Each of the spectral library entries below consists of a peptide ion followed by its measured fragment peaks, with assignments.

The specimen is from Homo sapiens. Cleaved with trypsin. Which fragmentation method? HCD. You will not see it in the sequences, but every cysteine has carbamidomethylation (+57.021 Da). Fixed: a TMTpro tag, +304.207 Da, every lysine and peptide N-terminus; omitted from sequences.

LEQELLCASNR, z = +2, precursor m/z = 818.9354
m/z 110.071 (I=332)
m/z 112.087 (I=71) "imm(R-NH3)"
m/z 116.071 (I=52)
m/z 120.080 (I=42)
m/z 136.076 (I=85)
m/z 158.092 (I=84) "y(1)-NH3"
m/z 159.092 (I=52)
m/z 163.972 (I=34)
m/z 164.083 (I=41)
m/z 175.087 (I=61)
m/z 175.119 (I=460) "y(1)"
m/z 227.751 (I=43)
m/z 230.171 (I=182)
m/z 232.178 (I=65)
m/z 233.181 (I=124)
m/z 240.097 (I=33)
m/z 242.150 (I=33)
m/z 258.107 (I=42)
m/z 287.134 (I=43)
m/z 289.162 (I=33) "y(2)"
m/z 305.215 (I=300) "intact tag"
m/z 323.226 (I=39)
m/z 348.257 (I=40)
m/z 376.252 (I=46)
m/z 388.289 (I=56)
m/z 390.305 (I=214) "a(1)"
m/z 418.300 (I=492) "b(1)"
m/z 447.228 (I=41) "y(4)"
m/z 451.321 (I=172)
m/z 455.186 (I=37)
m/z 489.239 (I=49)
m/z 504.311 (I=34)
m/z 518.364 (I=35)
m/z 531.384 (I=75)
m/z 546.359 (I=260)
m/z 547.344 (I=65) "b(2)"
m/z 560.279 (I=73)
m/z 575.348 (I=58)
m/z 607.259 (I=47) "y(5)"
m/z 614.382 (I=49)
m/z 617.297 (I=46)
m/z 631.445 (I=48)
m/z 644.300 (I=40)
m/z 659.443 (I=142)
m/z 661.325 (I=638)
m/z 674.417 (I=73)
m/z 675.401 (I=36) "b(3)"
m/z 717.453 (I=66)
m/z 718.382 (I=35)
m/z 719.390 (I=42)
m/z 720.360 (I=75)
m/z 759.324 (I=36)
m/z 776.350 (I=81)
m/z 791.433 (I=45)
m/z 793.441 (I=44)
m/z 802.428 (I=37)
m/z 804.443 (I=116) "b(4)"
m/z 809.927 (I=171) "prec-H2O(2+)"
m/z 833.430 (I=110) "y(7)"
m/z 845.508 (I=62)
m/z 861.508 (I=40)
m/z 917.526 (I=83) "b(5)"
m/z 958.536 (I=52)
m/z 960.409 (I=36)
m/z 961.401 (I=40)
m/z 962.457 (I=44) "y(8)"
m/z 976.543 (I=93)
m/z 978.426 (I=93)
m/z 1008.561 (I=34)
m/z 1030.610 (I=54) "b(6)"
m/z 1073.501 (I=39) "y(9)-NH3"
m/z 1090.527 (I=109) "y(9)"
m/z 1091.514 (I=110)
m/z 1097.539 (I=35)
m/z 1107.561 (I=44)
m/z 1174.625 (I=41)
m/z 1202.554 (I=49) "y(10)-NH3"
m/z 1219.568 (I=196) "y(10)"
m/z 1220.556 (I=109)
m/z 1332.652 (I=67)
m/z 1386.666 (I=39)
m/z 1389.689 (I=33)
m/z 1390.689 (I=43)
m/z 1404.693 (I=60)
m/z 1405.692 (I=66)
m/z 1407.697 (I=53)
m/z 1457.698 (I=72)
m/z 1458.699 (I=221)
m/z 1462.703 (I=94)
m/z 1463.719 (I=104)
m/z 1464.715 (I=132)
m/z 1474.726 (I=194)
m/z 1475.723 (I=690)
m/z 1476.724 (I=1000)
m/z 1479.735 (I=397)
m/z 1480.737 (I=458)
m/z 1481.740 (I=474)
m/z 1503.725 (I=40)
m/z 1504.721 (I=51)
m/z 1506.728 (I=44)
Confidence in the match: firm

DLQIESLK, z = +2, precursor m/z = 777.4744
m/z 110.071 (I=475)
m/z 120.080 (I=114)
m/z 136.075 (I=130)
m/z 158.092 (I=41)
m/z 175.119 (I=179)
m/z 178.166 (I=46)
m/z 179.169 (I=58)
m/z 216.097 (I=62)
m/z 222.154 (I=43)
m/z 230.170 (I=393)
m/z 232.177 (I=166)
m/z 233.180 (I=262)
m/z 242.149 (I=77) "int(LQ)"
m/z 248.194 (I=72)
m/z 251.204 (I=43)
m/z 276.216 (I=107)
m/z 277.220 (I=132)
m/z 279.198 (I=63)
m/z 305.215 (I=445) "intact tag"
m/z 323.226 (I=59)
m/z 348.258 (I=227)
m/z 350.237 (I=154)
m/z 376.288 (I=88)
m/z 388.286 (I=120)
m/z 390.301 (I=56)
m/z 404.284 (I=48)
m/z 406.262 (I=52)
m/z 418.297 (I=93)
m/z 420.242 (I=761) "b(1)"
m/z 434.257 (I=146)
m/z 451.281 (I=61)
m/z 451.320 (I=1000) "y(1)"
m/z 463.299 (I=44)
m/z 479.279 (I=45)
m/z 481.747 (I=121)
m/z 491.293 (I=111)
m/z 493.291 (I=63)
m/z 505.327 (I=88) "a(2)"
m/z 519.260 (I=55)
m/z 521.292 (I=144)
m/z 533.325 (I=386) "b(2)"
m/z 548.372 (I=59)
m/z 550.347 (I=66)
m/z 564.401 (I=229) "y(2)"
m/z 606.379 (I=71)
m/z 621.426 (I=145)
m/z 633.385 (I=162) "a(3)"
m/z 634.372 (I=192)
m/z 651.436 (I=479) "y(3)"
m/z 652.431 (I=82)
m/z 660.343 (I=45)
m/z 661.315 (I=50)
m/z 661.383 (I=996) "b(3)"
m/z 720.421 (I=116)
m/z 730.474 (I=46)
m/z 732.429 (I=56)
m/z 733.426 (I=79)
m/z 736.443 (I=56)
m/z 740.942 (I=48)
m/z 742.439 (I=57)
m/z 746.471 (I=159) "a(4)"
m/z 747.454 (I=125)
m/z 768.961 (I=50) "prec-NH3(2+)"
m/z 774.466 (I=408) "b(4)"
m/z 780.478 (I=334) "y(4)"
m/z 781.464 (I=45)
m/z 804.475 (I=51)
m/z 825.430 (I=154)
m/z 862.484 (I=184)
m/z 875.512 (I=76) "a(5)"
m/z 892.537 (I=43)
m/z 893.561 (I=255) "y(5)"
m/z 903.509 (I=469) "b(5)"
m/z 919.499 (I=92)
m/z 962.543 (I=77) "a(6)"
m/z 972.529 (I=143) "b(6)-H2O"
m/z 973.558 (I=41)
m/z 976.552 (I=50)
m/z 990.539 (I=316) "b(6)"
m/z 1004.587 (I=99) "y(6)-NH3"
m/z 1021.630 (I=61)
m/z 1075.605 (I=43)
m/z 1085.619 (I=149) "b(7)-H2O"
m/z 1086.606 (I=82) "b(7)-NH3"
m/z 1103.627 (I=142) "b(7)"
m/z 1104.611 (I=82)
m/z 1119.627 (I=44)
m/z 1134.705 (I=192) "y(7)"
m/z 1249.718 (I=86)
m/z 1321.752 (I=75)
m/z 1324.755 (I=89)
m/z 1375.767 (I=87)
m/z 1378.793 (I=59)
m/z 1380.793 (I=45)
m/z 1382.794 (I=46)
m/z 1391.812 (I=145)
m/z 1392.808 (I=445)
m/z 1393.804 (I=615)
m/z 1396.816 (I=235)
m/z 1398.819 (I=338)
Confidence in the match: firm

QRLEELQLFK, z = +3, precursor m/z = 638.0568
m/z 110.071 (I=80)
m/z 120.081 (I=251) "imm(F)"
m/z 147.113 (I=67)
m/z 222.157 (I=61)
m/z 230.172 (I=164)
m/z 232.178 (I=53)
m/z 233.181 (I=98)
m/z 242.150 (I=75) "int(LQ)"
m/z 290.184 (I=81)
m/z 291.183 (I=55) "y(2)-NH3(2+)"
m/z 295.192 (I=77) "b(2)(2+)"
m/z 296.203 (I=52)
m/z 305.216 (I=115) "intact tag"
m/z 388.289 (I=48)
m/z 416.255 (I=86) "b(4)(2+)"
m/z 433.274 (I=92) "b(1)"
m/z 437.254 (I=60)
m/z 438.251 (I=80)
m/z 451.322 (I=539) "y(1)"
m/z 466.779 (I=172)
m/z 472.263 (I=49) "b(5)-NH3(2+)"
m/z 480.776 (I=288) "b(5)(2+)"
m/z 523.320 (I=103)
m/z 537.317 (I=154) "b(6)(2+)"
m/z 572.349 (I=144) "b(2)-NH3"
m/z 587.350 (I=222)
m/z 598.389 (I=692) "y(2)"
m/z 601.347 (I=840) "b(7)(2+)"
m/z 606.406 (I=181)
m/z 632.383 (I=60) "prec-NH3(3+)"
m/z 643.891 (I=103)
m/z 657.889 (I=342) "b(8)(2+)"
m/z 685.434 (I=131) "b(3)-NH3"
m/z 711.474 (I=323) "y(3)"
m/z 717.425 (I=57)
m/z 731.423 (I=119) "b(9)(2+)"
m/z 740.433 (I=57)
m/z 740.937 (I=65)
m/z 804.483 (I=87)
m/z 804.977 (I=120)
m/z 814.474 (I=146) "b(4)-NH3"
m/z 822.506 (I=93) "y(4)-NH3"
m/z 831.504 (I=84) "b(4)"
m/z 832.496 (I=52)
m/z 839.532 (I=95) "y(4)"
m/z 840.511 (I=56)
m/z 840.994 (I=82)
m/z 841.995 (I=91)
m/z 867.504 (I=109)
m/z 868.000 (I=156)
m/z 875.518 (I=139)
m/z 876.014 (I=509)
m/z 876.512 (I=1000)
m/z 878.518 (I=658)
m/z 891.013 (I=58)
m/z 932.550 (I=86) "a(5)"
m/z 943.517 (I=265) "b(5)-NH3"
m/z 952.620 (I=85) "y(5)"
m/z 960.544 (I=186) "b(5)"
m/z 1041.543 (I=56)
m/z 1045.646 (I=73)
m/z 1051.664 (I=61)
m/z 1056.582 (I=80)
m/z 1073.628 (I=185) "b(6)"
m/z 1173.691 (I=153) "a(7)"
m/z 1184.662 (I=76) "b(7)-NH3"
m/z 1201.687 (I=313) "b(7)"
m/z 1286.777 (I=339) "a(8)"
m/z 1314.771 (I=202) "b(8)"
m/z 1433.846 (I=196) "a(9)"
m/z 1461.838 (I=129) "b(9)"
m/z 1462.844 (I=135) "b(9) iso1"
m/z 1478.859 (I=48)
m/z 1479.851 (I=99)
m/z 1519.832 (I=65)
m/z 1526.862 (I=52)
m/z 1527.874 (I=63)
m/z 1572.858 (I=74)
m/z 1573.857 (I=86)
m/z 1574.855 (I=103)
m/z 1580.876 (I=56)
m/z 1584.895 (I=59)
m/z 1586.890 (I=49)
m/z 1587.881 (I=149)
m/z 1589.881 (I=322)
m/z 1591.878 (I=398)
m/z 1595.894 (I=123)
m/z 1597.898 (I=272)
m/z 1601.912 (I=308)
m/z 1603.911 (I=207)
m/z 1617.874 (I=72)
m/z 1618.877 (I=95)
m/z 1620.858 (I=92)
m/z 1622.876 (I=60)
m/z 1625.886 (I=76)
m/z 1629.915 (I=49)
m/z 1630.907 (I=64)
Confidence in the match: firm

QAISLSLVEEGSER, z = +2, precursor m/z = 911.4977
m/z 110.071 (I=47)
m/z 112.087 (I=52) "imm(R-NH3)"
m/z 158.092 (I=69) "y(1)-NH3"
m/z 175.119 (I=459) "y(1)"
m/z 184.653 (I=40)
m/z 230.172 (I=298)
m/z 232.178 (I=73)
m/z 233.181 (I=123)
m/z 242.150 (I=45)
m/z 269.124 (I=40)
m/z 270.144 (I=41)
m/z 304.161 (I=51) "y(2)"
m/z 305.216 (I=249) "intact tag"
m/z 383.227 (I=41)
m/z 388.289 (I=51)
m/z 405.280 (I=174) "a(1)"
m/z 406.262 (I=75)
m/z 431.188 (I=70) "y(4)-NH3"
m/z 433.274 (I=584) "b(1)"
m/z 434.258 (I=469)
m/z 443.769 (I=66)
m/z 448.214 (I=548) "y(4)"
m/z 450.320 (I=52)
m/z 451.322 (I=472)
m/z 476.316 (I=80) "a(2)"
m/z 500.308 (I=51)
m/z 504.310 (I=517) "b(2)"
m/z 505.333 (I=117)
m/z 532.326 (I=48)
m/z 533.327 (I=449)
m/z 550.390 (I=204)
m/z 559.246 (I=39) "y(5)-H2O"
m/z 560.228 (I=41) "y(5)-NH3"
m/z 577.256 (I=418) "y(5)"
m/z 589.400 (I=100) "a(3)"
m/z 605.395 (I=57)
m/z 617.394 (I=365) "b(3)"
m/z 618.408 (I=75)
m/z 645.408 (I=41)
m/z 646.410 (I=443)
m/z 663.438 (I=63)
m/z 679.432 (I=180)
m/z 686.414 (I=75) "b(4)-H2O"
m/z 689.272 (I=49) "y(6)-NH3"
m/z 704.426 (I=234) "b(4)"
m/z 706.298 (I=126) "y(6)"
m/z 746.474 (I=89)
m/z 773.468 (I=56)
m/z 774.469 (I=662)
m/z 799.498 (I=55) "b(5)-H2O"
m/z 805.365 (I=99) "y(7)"
m/z 808.474 (I=223)
m/z 817.511 (I=120) "b(5)"
m/z 859.562 (I=46)
m/z 886.534 (I=136) "b(6)-H2O"
m/z 887.553 (I=332)
m/z 902.492 (I=91) "prec-H2O(2+)"
m/z 902.982 (I=105) "prec-NH3(2+)"
m/z 903.531 (I=41)
m/z 904.542 (I=210) "b(6)"
m/z 918.433 (I=88)
m/z 919.501 (I=81)
m/z 936.532 (I=214)
m/z 999.615 (I=127) "b(7)-H2O"
m/z 1005.481 (I=241) "y(9)"
m/z 1015.613 (I=205)
m/z 1017.628 (I=101) "b(7)"
m/z 1049.615 (I=222)
m/z 1116.696 (I=111) "b(8)"
m/z 1118.567 (I=189) "y(10)"
m/z 1144.654 (I=186)
m/z 1160.645 (I=63)
m/z 1177.677 (I=136)
m/z 1205.597 (I=508) "y(11)"
m/z 1245.727 (I=85) "b(9)"
m/z 1273.696 (I=244)
m/z 1290.756 (I=107)
m/z 1318.680 (I=268) "y(12)"
m/z 1371.709 (I=46) "y(13)-H2O"
m/z 1372.761 (I=152)
m/z 1389.709 (I=441) "y(13)"
m/z 1500.762 (I=57)
m/z 1517.777 (I=92)
m/z 1589.807 (I=61)
m/z 1590.814 (I=78)
m/z 1592.823 (I=131)
m/z 1630.831 (I=43) "b(13)-NH3"
m/z 1642.829 (I=88)
m/z 1643.824 (I=174)
m/z 1646.838 (I=112)
m/z 1647.837 (I=143)
m/z 1648.842 (I=178)
m/z 1659.849 (I=264)
m/z 1660.845 (I=756)
m/z 1661.846 (I=1000)
m/z 1664.856 (I=713)
m/z 1665.861 (I=838)
m/z 1666.864 (I=993)
m/z 1690.833 (I=39)
m/z 1691.850 (I=46)
Confidence in the match: firm

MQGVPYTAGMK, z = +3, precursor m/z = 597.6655
m/z 110.071 (I=281)
m/z 113.071 (I=27)
m/z 115.087 (I=31)
m/z 120.081 (I=83)
m/z 136.076 (I=228) "imm(Y)"
m/z 141.102 (I=18)
m/z 145.097 (I=80) "int(TA-CO)"
m/z 155.082 (I=33) "int(TA-H2O)"
m/z 158.093 (I=30)
m/z 159.092 (I=26)
m/z 173.092 (I=63) "int(TA)"
m/z 175.119 (I=86)
m/z 179.170 (I=22)
m/z 197.129 (I=19) "int(VP)"
m/z 212.103 (I=18) "int(TAG-H2O)"
m/z 227.750 (I=31)
m/z 230.113 (I=49) "int(TAG)"
m/z 230.172 (I=140)
m/z 232.178 (I=55)
m/z 233.128 (I=488) "int(PY-CO)"
m/z 233.181 (I=99)
m/z 237.123 (I=20) "int(YT-CO)"
m/z 241.082 (I=22)
m/z 261.123 (I=249) "int(PY)"
m/z 263.138 (I=19)
m/z 265.119 (I=70) "int(YT)"
m/z 272.171 (I=22)
m/z 282.661 (I=38)
m/z 290.150 (I=23)
m/z 305.215 (I=225) "intact tag"
m/z 311.172 (I=55)
m/z 316.165 (I=22)
m/z 318.145 (I=66)
m/z 323.226 (I=86)
m/z 344.161 (I=325) "int(PYT-H2O)"
m/z 346.709 (I=28)
m/z 348.258 (I=23)
m/z 360.706 (I=19)
m/z 362.171 (I=192) "int(PYT)"
m/z 376.150 (I=28)
m/z 387.202 (I=33)
m/z 388.290 (I=91)
m/z 390.306 (I=23)
m/z 408.262 (I=42) "a(1)"
m/z 415.198 (I=37)
m/z 418.300 (I=94)
m/z 433.276 (I=18)
m/z 436.257 (I=182) "b(1)"
m/z 442.274 (I=19)
m/z 450.320 (I=29)
m/z 451.322 (I=651) "y(1)"
m/z 453.284 (I=25)
m/z 461.306 (I=22)
m/z 505.294 (I=33)
m/z 508.343 (I=50)
m/z 522.359 (I=21)
m/z 527.291 (I=28) "y(7)-H2O(2+)"
m/z 531.385 (I=30)
m/z 534.360 (I=49)
m/z 538.356 (I=35)
m/z 562.353 (I=28)
m/z 564.314 (I=197) "b(2)"
m/z 565.363 (I=30)
m/z 565.838 (I=36)
m/z 566.341 (I=50)
m/z 573.332 (I=83)
m/z 582.362 (I=168) "y(2)"
m/z 590.324 (I=39)
m/z 593.343 (I=35) "a(3)"
m/z 602.384 (I=21)
m/z 604.313 (I=21) "b(3)-NH3"
m/z 611.332 (I=27)
m/z 618.375 (I=45)
m/z 620.334 (I=27)
m/z 621.337 (I=972) "b(3)"
m/z 639.384 (I=539) "y(3)"
m/z 659.445 (I=19)
m/z 689.391 (I=37)
m/z 692.411 (I=518) "y(4)-H2O"
m/z 710.420 (I=243) "y(4)"
m/z 712.416 (I=22)
m/z 719.402 (I=38)
m/z 720.405 (I=1000) "b(4)"
m/z 776.482 (I=22)
m/z 777.485 (I=24)
m/z 782.420 (I=18)
m/z 805.457 (I=59)
m/z 811.468 (I=188) "y(5)"
m/z 816.009 (I=30)
m/z 817.513 (I=26)
m/z 818.020 (I=43)
m/z 833.446 (I=67)
m/z 952.528 (I=28) "a(6)"
m/z 970.531 (I=32)
m/z 974.531 (I=48) "y(6)"
m/z 980.526 (I=25) "b(6)"
m/z 1035.544 (I=23)
m/z 1071.592 (I=38) "y(7)"
m/z 1468.876 (I=27)
m/z 1470.865 (I=30)
Confidence in the match: firm

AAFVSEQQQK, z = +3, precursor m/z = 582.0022
m/z 110.071 (I=17)
m/z 120.081 (I=204) "imm(F)"
m/z 136.075 (I=10)
m/z 146.092 (I=64)
m/z 147.076 (I=20)
m/z 154.050 (I=17)
m/z 169.097 (I=51) "int(VS-H2O)"
m/z 171.076 (I=29)
m/z 175.119 (I=14)
m/z 187.108 (I=18) "int(VS)"
m/z 189.087 (I=109) "int(SE-CO)"
m/z 194.649 (I=16)
m/z 195.076 (I=23)
m/z 199.071 (I=44) "int(SE-H2O)"
m/z 211.119 (I=12)
m/z 212.103 (I=51)
m/z 216.098 (I=10)
m/z 217.082 (I=154) "int(SE)"
m/z 222.087 (I=10)
m/z 223.071 (I=27)
m/z 226.165 (I=14) "y(1)(2+)"
m/z 230.171 (I=11)
m/z 232.178 (I=18)
m/z 233.181 (I=58)
m/z 234.108 (I=21)
m/z 239.114 (I=64)
m/z 240.098 (I=275) "int(EQ-H2O)"
m/z 241.081 (I=11)
m/z 257.124 (I=62) "int(QQ)"
m/z 258.108 (I=33) "int(EQ)"
m/z 281.189 (I=42)
m/z 281.680 (I=50) "y(2)-NH3(2+)"
m/z 290.194 (I=12) "y(2)(2+)"
m/z 297.684 (I=11)
m/z 305.216 (I=85) "intact tag"
m/z 316.166 (I=28)
m/z 323.134 (I=10)
m/z 327.129 (I=34) "int(SEQ-H2O)"
m/z 336.706 (I=25)
m/z 337.197 (I=48)
m/z 345.140 (I=47) "int(SEQ)"
m/z 345.218 (I=78)
m/z 347.217 (I=23)
m/z 348.258 (I=31) "a(1)"
m/z 351.130 (I=77)
m/z 367.172 (I=13)
m/z 368.155 (I=29)
m/z 369.138 (I=18)
m/z 376.253 (I=168) "b(1)"
m/z 381.729 (I=51)
m/z 388.290 (I=86)
m/z 390.735 (I=21)
m/z 392.713 (I=22)
m/z 400.734 (I=40)
m/z 409.248 (I=47)
m/z 419.296 (I=30) "a(2)"
m/z 432.252 (I=12)
m/z 446.289 (I=15)
m/z 447.291 (I=458) "b(2)"
m/z 450.318 (I=16)
m/z 451.322 (I=542) "y(1)"
m/z 561.370 (I=46) "y(2)-H2O"
m/z 562.354 (I=207) "y(2)-NH3"
m/z 566.364 (I=138) "a(3)"
m/z 571.318 (I=12)
m/z 578.377 (I=11)
m/z 579.380 (I=305) "y(2)"
m/z 593.357 (I=30)
m/z 594.359 (I=1000) "b(3)"
m/z 665.432 (I=83) "a(4)"
m/z 672.401 (I=25)
m/z 673.386 (I=29)
m/z 689.429 (I=38) "y(3)-H2O"
m/z 690.412 (I=142) "y(3)-NH3"
m/z 693.427 (I=435) "b(4)"
m/z 707.439 (I=122) "y(3)"
m/z 752.466 (I=21) "a(5)"
m/z 762.449 (I=192) "b(5)-H2O"
m/z 780.460 (I=198) "b(5)"
m/z 800.459 (I=17)
m/z 801.445 (I=48)
m/z 818.470 (I=68) "y(4)-NH3"
m/z 835.498 (I=24) "y(4)"
m/z 881.505 (I=38) "a(6)"
m/z 891.491 (I=60) "b(6)-H2O"
m/z 909.502 (I=113) "b(6)"
m/z 926.532 (I=19)
m/z 929.505 (I=12)
m/z 1002.478 (I=12)
m/z 1009.556 (I=11)
m/z 1034.553 (I=10) "y(6)-NH3"
m/z 1037.561 (I=32) "b(7)"
Confidence in the match: firm